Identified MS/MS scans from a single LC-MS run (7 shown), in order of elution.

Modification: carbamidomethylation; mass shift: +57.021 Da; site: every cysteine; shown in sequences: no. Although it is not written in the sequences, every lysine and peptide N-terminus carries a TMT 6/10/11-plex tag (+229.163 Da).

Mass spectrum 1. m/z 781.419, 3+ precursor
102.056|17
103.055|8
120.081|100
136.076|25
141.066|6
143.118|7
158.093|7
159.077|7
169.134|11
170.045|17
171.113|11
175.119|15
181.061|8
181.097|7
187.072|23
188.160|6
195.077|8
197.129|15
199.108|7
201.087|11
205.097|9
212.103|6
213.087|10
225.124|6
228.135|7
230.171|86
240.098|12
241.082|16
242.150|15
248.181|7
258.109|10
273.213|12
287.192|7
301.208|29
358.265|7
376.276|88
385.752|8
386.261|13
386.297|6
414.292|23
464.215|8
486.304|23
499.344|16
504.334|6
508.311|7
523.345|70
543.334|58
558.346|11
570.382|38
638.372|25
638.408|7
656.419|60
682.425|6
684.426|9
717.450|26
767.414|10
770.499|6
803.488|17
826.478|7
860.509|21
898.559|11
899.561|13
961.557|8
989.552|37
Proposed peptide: AIELFGEIQENTEDFK via the M+1 peak 0.99
Bonds covered: 11 of 15
Precursor neutral mass: 2341.235 Da (M+1 peak)
Ions assigned:
102.056|17 imm. E
103.055|8 n/a
120.081|100 imm. F
136.076|25 n/a
141.066|6 n/a
143.118|7 n/a
158.093|7 n/a
159.077|7 int GE-CO
169.134|11 n/a
170.045|17 n/a
171.113|11 n/a
175.119|15 n/a
181.061|8 n/a
181.097|7 n/a
187.072|23 int GE
188.160|6 n/a
195.077|8 n/a
197.129|15 n/a
199.108|7 n/a
201.087|11 n/a
205.097|9 int FG
212.103|6 n/a
213.087|10 n/a
225.124|6 n/a
228.135|7 n/a
230.171|86 tag ion
240.098|12 int QE-H2O
241.082|16 n/a
242.150|15 int IQ
248.181|7 n/a
258.109|10 int QE
273.213|12 a1+
287.192|7 n/a
301.208|29 b1+
358.265|7 y1-H2O+
376.276|88 y1+
385.752|8 n/a
386.261|13 n/a
386.297|6 a2+
414.292|23 b2+
464.215|8 n/a
486.304|23 n/a
499.344|16 n/a
504.334|6 n/a
508.311|7 n/a
523.345|70 y2+
543.334|58 b3+
558.346|11 n/a
570.382|38 n/a
638.372|25 y3+
638.408|7 b4-H2O+
656.419|60 b4+
682.425|6 n/a
684.426|9 n/a
717.450|26 n/a
767.414|10 y4+
770.499|6 n/a
803.488|17 b5+
826.478|7 n/a
860.509|21 b6+
898.559|11 n/a
899.561|13 n/a
961.557|8 a7+
989.552|37 b7+

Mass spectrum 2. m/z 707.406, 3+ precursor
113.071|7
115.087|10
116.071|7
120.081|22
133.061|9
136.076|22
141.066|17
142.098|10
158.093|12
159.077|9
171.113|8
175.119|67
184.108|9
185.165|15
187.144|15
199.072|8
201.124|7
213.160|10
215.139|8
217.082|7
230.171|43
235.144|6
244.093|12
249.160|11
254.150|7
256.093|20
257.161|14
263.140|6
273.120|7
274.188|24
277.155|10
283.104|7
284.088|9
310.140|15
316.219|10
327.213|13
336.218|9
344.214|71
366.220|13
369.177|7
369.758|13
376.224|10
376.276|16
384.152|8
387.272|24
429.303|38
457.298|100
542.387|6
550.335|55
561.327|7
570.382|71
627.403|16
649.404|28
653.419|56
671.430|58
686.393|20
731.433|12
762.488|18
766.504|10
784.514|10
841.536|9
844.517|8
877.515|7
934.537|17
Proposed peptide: NILTLGTDQGDLVYLVR via the M+1 peak 0.99
Bonds covered: 14 of 16
Precursor neutral mass: 2119.196 Da (M+1 peak)
Ions assigned:
113.071|7 n/a
115.087|10 n/a
116.071|7 n/a
120.081|22 n/a
133.061|9 n/a
136.076|22 imm. Y
141.066|17 int GT-H2O
142.098|10 n/a
158.093|12 y1-NH3+
159.077|9 int GT
171.113|8 int LG
175.119|67 y1+
184.108|9 n/a
185.165|15 int LV-CO
187.144|15 int LT-CO
199.072|8 int TD-H2O
201.124|7 n/a
213.160|10 int LV
215.139|8 int LT
217.082|7 int TD
230.171|43 tag ion
235.144|6 int VY-CO
244.093|12 int DQ
249.160|11 int YL-CO
254.150|7 n/a
256.093|20 n/a
257.161|14 y2-NH3+
263.140|6 int VY
273.120|7 n/a
274.188|24 y2+
277.155|10 int YL
283.104|7 n/a
284.088|9 n/a
310.140|15 n/a
316.219|10 a1+
327.213|13 n/a
336.218|9 n/a
344.214|71 b1+
366.220|13 n/a
369.177|7 n/a
369.758|13 n/a
376.224|10 int LVY
376.276|16 n/a
384.152|8 n/a
387.272|24 y3+
429.303|38 a2+
457.298|100 b2+
542.387|6 a3+
550.335|55 y4+
561.327|7 n/a
570.382|71 b3+
627.403|16 n/a
649.404|28 y5+
653.419|56 b4-H2O+
671.430|58 b4+
686.393|20 n/a
731.433|12 n/a
762.488|18 y6+
766.504|10 b5-H2O+
784.514|10 b5+
841.536|9 b6+
844.517|8 n/a
877.515|7 y7+
934.537|17 y8+

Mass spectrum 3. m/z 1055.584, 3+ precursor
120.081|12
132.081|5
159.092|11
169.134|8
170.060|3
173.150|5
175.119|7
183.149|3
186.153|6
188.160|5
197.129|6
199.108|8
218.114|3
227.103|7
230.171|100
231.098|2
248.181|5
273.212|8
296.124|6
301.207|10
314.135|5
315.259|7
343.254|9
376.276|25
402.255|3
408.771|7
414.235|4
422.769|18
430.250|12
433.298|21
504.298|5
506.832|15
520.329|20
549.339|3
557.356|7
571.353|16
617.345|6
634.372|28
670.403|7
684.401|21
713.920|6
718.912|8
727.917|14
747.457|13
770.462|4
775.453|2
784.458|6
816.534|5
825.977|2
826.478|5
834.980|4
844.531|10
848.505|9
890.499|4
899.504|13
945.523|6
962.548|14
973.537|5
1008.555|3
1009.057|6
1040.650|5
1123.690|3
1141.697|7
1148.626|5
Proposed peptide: AEGKPVTPESITEFAWNTLNSGK via the M+1 peak 0.99
Bonds covered: 18 of 22
Precursor neutral mass: 3163.730 Da (M+1 peak)
Ions assigned:
120.081|12 imm. F
132.081|5 n/a
159.092|11 imm. W
169.134|8 int PV-CO
170.060|3 n/a
173.150|5 n/a
175.119|7 n/a
183.149|3 n/a
186.153|6 n/a
188.160|5 n/a
197.129|6 int PV
199.108|8 int TP
218.114|3 n/a
227.103|7 int PE
230.171|100 tag ion
231.098|2 int TE
248.181|5 n/a
273.212|8 a1+
296.124|6 int PES-H2O
301.207|10 b1+
314.135|5 int PES
315.259|7 n/a
343.254|9 n/a
376.276|25 y1+
402.255|3 a2+
408.771|7 n/a
414.235|4 n/a
422.769|18 b4++
430.250|12 b2+
433.298|21 y2+
504.298|5 n/a
506.832|15 n/a
520.329|20 y3+
549.339|3 n/a
557.356|7 n/a
571.353|16 b7++
617.345|6 y4-NH3+
634.372|28 y4+
670.403|7 n/a
684.401|21 b9++
713.920|6 n/a
718.912|8 b10-H2O++
727.917|14 b10++
747.457|13 y5+
770.462|4 n/a
775.453|2 b11-H2O++
784.458|6 b11++
816.534|5 a4+
825.977|2 b12-H2O++
826.478|5 b12-H2O++ isotope
834.980|4 b12++
844.531|10 b4+
848.505|9 y6+
890.499|4 b13-H2O++
899.504|13 b13++
945.523|6 y7-NH3+
962.548|14 y7+
973.537|5 n/a
1008.555|3 b15++
1009.057|6 b15++ isotope
1040.650|5 b6+
1123.690|3 b7-H2O+
1141.697|7 b7+
1148.626|5 y8+

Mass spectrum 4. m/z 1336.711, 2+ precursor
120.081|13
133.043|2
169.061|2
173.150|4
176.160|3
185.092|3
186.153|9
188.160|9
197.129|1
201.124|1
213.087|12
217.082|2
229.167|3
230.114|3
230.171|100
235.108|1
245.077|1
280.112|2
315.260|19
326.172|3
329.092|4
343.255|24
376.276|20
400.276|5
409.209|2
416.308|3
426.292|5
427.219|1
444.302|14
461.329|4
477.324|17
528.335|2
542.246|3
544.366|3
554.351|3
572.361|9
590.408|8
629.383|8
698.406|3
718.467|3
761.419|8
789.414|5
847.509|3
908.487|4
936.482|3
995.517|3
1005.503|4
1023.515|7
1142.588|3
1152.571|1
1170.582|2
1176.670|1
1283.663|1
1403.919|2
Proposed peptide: LTQGCFSFLPDLTDEQITK via the M+1 peak 0.99
Bonds covered: 15 of 18
Precursor neutral mass: 2671.407 Da (M+1 peak)
Ions assigned:
120.081|13 imm. F
133.043|2 imm. C(cam)
169.061|2 n/a
173.150|4 n/a
176.160|3 n/a
185.092|3 int PD-CO
186.153|9 n/a
188.160|9 n/a
197.129|1 n/a
201.124|1 n/a
213.087|12 int PD
217.082|2 int TD
229.167|3 n/a
230.114|3 int TQ
230.171|100 tag ion
235.108|1 int FS
245.077|1 int DE
280.112|2 n/a
315.260|19 a1+
326.172|3 int LPD
329.092|4 n/a
343.255|24 b1+
376.276|20 y1+
400.276|5 n/a
409.209|2 n/a
416.308|3 a2+
426.292|5 b2-H2O+
427.219|1 int PDLT
444.302|14 b2+
461.329|4 n/a
477.324|17 y2+
528.335|2 n/a
542.246|3 int PDLTD
544.366|3 a3+
554.351|3 b3-H2O+
572.361|9 b3+
590.408|8 y3+
629.383|8 b4+
698.406|3 n/a
718.467|3 y4+
761.419|8 a5+
789.414|5 b5+
847.509|3 y5+
908.487|4 a6+
936.482|3 b6+
995.517|3 a7+
1005.503|4 b7-H2O+
1023.515|7 b7+
1142.588|3 a8+
1152.571|1 b8-H2O+
1170.582|2 b8+
1176.670|1 y8+
1283.663|1 b9+
1403.919|2 n/a

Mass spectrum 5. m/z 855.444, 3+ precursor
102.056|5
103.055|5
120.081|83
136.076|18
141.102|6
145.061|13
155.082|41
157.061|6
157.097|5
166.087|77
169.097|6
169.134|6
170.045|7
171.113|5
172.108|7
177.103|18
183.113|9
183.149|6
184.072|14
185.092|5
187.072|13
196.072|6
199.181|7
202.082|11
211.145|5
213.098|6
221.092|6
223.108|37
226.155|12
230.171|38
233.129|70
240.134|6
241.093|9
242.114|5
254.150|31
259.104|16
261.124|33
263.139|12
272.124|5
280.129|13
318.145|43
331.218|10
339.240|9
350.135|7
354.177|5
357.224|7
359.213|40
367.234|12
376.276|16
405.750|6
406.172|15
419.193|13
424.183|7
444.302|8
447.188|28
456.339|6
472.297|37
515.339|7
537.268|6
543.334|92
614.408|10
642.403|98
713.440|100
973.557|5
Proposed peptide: EIAVAPYGEVGDGSSPGVLLGSGGF 0.90
Bonds covered: 11 of 24
Precursor neutral mass: 2563.310 Da
Ions assigned:
102.056|5 imm. E
103.055|5 n/a
120.081|83 imm. F
136.076|18 imm. Y
141.102|6 int AP-CO
145.061|13 int GS
155.082|41 int PG
157.061|6 n/a
157.097|5 int VG
166.087|77 y1+
169.097|6 int AP
169.134|6 n/a
170.045|7 n/a
171.113|5 int AV
172.108|7 n/a
177.103|18 n/a
183.113|9 n/a
183.149|6 n/a
184.072|14 int GSG-H2O
185.092|5 int SP
187.072|13 int GE
196.072|6 n/a
199.181|7 n/a
202.082|11 int GSG
211.145|5 n/a
213.098|6 n/a
221.092|6 int YG
223.108|37 y2+
226.155|12 n/a
230.171|38 tag ion
233.129|70 int PY-CO
240.134|6 n/a
241.093|9 n/a
242.114|5 int SPG
254.150|31 int PGV
259.104|16 int GSGG
261.124|33 int PY
263.139|12 n/a
272.124|5 int VGD
280.129|13 y3+
318.145|43 int PYG
331.218|10 a1+
339.240|9 n/a
350.135|7 int YGE
354.177|5 n/a
357.224|7 n/a
359.213|40 b1+
367.234|12 int PGVL
376.276|16 n/a
405.750|6 n/a
406.172|15 y5-H2O+
419.193|13 n/a
424.183|7 y5+
444.302|8 a2+
447.188|28 int PYGE
456.339|6 n/a
472.297|37 b2+
515.339|7 a3+
537.268|6 y6+
543.334|92 b3+
614.408|10 a4+
642.403|98 b4+
713.440|100 b5+
973.557|5 b7+

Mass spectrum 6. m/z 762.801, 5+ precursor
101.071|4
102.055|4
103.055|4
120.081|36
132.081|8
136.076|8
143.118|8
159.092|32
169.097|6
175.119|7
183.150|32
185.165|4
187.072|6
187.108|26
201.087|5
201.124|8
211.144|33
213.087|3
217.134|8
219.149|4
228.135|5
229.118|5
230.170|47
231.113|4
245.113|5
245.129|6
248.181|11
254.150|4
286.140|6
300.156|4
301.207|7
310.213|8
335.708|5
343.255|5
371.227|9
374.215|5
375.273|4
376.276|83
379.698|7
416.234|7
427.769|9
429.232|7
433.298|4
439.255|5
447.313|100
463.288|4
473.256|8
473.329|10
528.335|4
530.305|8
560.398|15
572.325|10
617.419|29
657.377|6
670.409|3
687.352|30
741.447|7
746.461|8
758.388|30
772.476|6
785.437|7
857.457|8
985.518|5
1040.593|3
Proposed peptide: ADGVDAVQFVDNDALNHGVAEEWAPLVEGIAK via the M+2 peak 0.90
Bonds covered: 14 of 31
Precursor neutral mass: 3808.969 Da (M+2 peak)
Ions assigned:
101.071|4 imm. Q
102.055|4 imm. E
103.055|4 n/a
120.081|36 imm. F
132.081|8 n/a
136.076|8 n/a
143.118|8 n/a
159.092|32 imm. W
169.097|6 int AP
175.119|7 n/a
183.150|32 int PL-CO
185.165|4 n/a
187.072|6 int DA
187.108|26 n/a
201.087|5 int AE
201.124|8 int VE-CO
211.144|33 int PL
213.087|3 n/a
217.134|8 n/a
219.149|4 n/a
228.135|5 int VQ
229.118|5 int VE
230.170|47 tag ion
231.113|4 n/a
245.113|5 n/a
245.129|6 n/a
248.181|11 n/a
254.150|4 n/a
286.140|6 int VDA
300.156|4 int DAL
301.207|7 b1+
310.213|8 int PLV
335.708|5 n/a
343.255|5 n/a
371.227|9 n/a
374.215|5 n/a
375.273|4 n/a
376.276|83 y1+
379.698|7 n/a
416.234|7 b2+
427.769|9 n/a
429.232|7 n/a
433.298|4 n/a
439.255|5 int PLVE
447.313|100 y2+
463.288|4 n/a
473.256|8 b3+
473.329|10 n/a
528.335|4 y8++
530.305|8 n/a
560.398|15 y3+
572.325|10 b4+
617.419|29 y4+
657.377|6 n/a
670.409|3 n/a
687.352|30 b5+
741.447|7 n/a
746.461|8 y5+
758.388|30 b6+
772.476|6 n/a
785.437|7 n/a
857.457|8 b7+
985.518|5 b8+
1040.593|3 n/a

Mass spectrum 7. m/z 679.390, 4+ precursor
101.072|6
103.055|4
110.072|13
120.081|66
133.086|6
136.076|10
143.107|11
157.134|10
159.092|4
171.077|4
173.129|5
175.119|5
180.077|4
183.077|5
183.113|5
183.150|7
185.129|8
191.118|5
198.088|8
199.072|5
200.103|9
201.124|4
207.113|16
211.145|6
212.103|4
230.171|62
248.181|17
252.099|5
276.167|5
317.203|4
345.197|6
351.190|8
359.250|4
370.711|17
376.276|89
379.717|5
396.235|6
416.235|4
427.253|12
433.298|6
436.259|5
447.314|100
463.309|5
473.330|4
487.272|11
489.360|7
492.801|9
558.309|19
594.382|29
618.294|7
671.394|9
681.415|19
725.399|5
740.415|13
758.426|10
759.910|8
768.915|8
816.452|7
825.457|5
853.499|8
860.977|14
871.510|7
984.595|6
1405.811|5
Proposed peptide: DAAALSLLAEAGHSLALAQSFAK via the M+1 peak 0.99
Bonds covered: 16 of 22
Precursor neutral mass: 2713.531 Da (M+1 peak)
Ions assigned:
101.072|6 imm. Q
103.055|4 n/a
110.072|13 imm. H
120.081|66 imm. F
133.086|6 n/a
136.076|10 n/a
143.107|11 n/a
157.134|10 int AL-CO
159.092|4 n/a
171.077|4 n/a
173.129|5 int LS-CO
175.119|5 n/a
180.077|4 n/a
183.077|5 n/a
183.113|5 int LS-H2O
183.150|7 n/a
185.129|8 int AL
191.118|5 n/a
198.088|8 n/a
199.072|5 n/a
200.103|9 int AQ
201.124|4 int LS
207.113|16 n/a
211.145|6 n/a
212.103|4 n/a
230.171|62 tag ion
248.181|17 n/a
252.099|5 n/a
276.167|5 n/a
317.203|4 a1+
345.197|6 b1+
351.190|8 n/a
359.250|4 y1-NH3+
370.711|17 n/a
376.276|89 y1+
379.717|5 n/a
396.235|6 y5-H2O++
416.235|4 b2+
427.253|12 int LLAE
433.298|6 n/a
436.259|5 n/a
447.314|100 y2+
463.309|5 n/a
473.330|4 n/a
487.272|11 b3+
489.360|7 n/a
492.801|9 n/a
558.309|19 b4+
594.382|29 y3+
618.294|7 n/a
671.394|9 b5+
681.415|19 y4+
725.399|5 b13++
740.415|13 b6-H2O+
758.426|10 b6+
759.910|8 b14-H2O++
768.915|8 b14++
816.452|7 b15-H2O++
825.457|5 b15++
853.499|8 b7-H2O+
860.977|14 b16++
871.510|7 b7+
984.595|6 b8+
1405.811|5 n/a

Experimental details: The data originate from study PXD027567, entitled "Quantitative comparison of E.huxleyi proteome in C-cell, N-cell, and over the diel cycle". The origin of the sample is Emiliania huxleyi. Enzymatic digestion was performed using trypsin. Data were collected with HCD fragmentation on Q Exactive HF.